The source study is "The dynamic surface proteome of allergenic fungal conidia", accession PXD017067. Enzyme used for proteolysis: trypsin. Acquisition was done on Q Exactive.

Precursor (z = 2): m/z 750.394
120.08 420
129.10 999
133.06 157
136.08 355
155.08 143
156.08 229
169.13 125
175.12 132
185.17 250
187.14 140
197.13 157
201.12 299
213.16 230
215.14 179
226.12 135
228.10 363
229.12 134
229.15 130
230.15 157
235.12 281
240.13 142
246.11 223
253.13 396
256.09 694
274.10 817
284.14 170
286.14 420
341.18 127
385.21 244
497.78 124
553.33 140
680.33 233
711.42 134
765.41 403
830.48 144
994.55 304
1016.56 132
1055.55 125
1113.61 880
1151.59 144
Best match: DGTLPWLRPDTKT (more likely than not)
Matched peaks: y9 at 1113.61, b3 at 274.10, b3-H2O at 256.09, b7-H2O at 765.41, a3 at 246.11, y2-H2O at 230.15, b10 at 1151.59, y7 at 830.48, PWLR internal at 553.33, y8 at 1016.56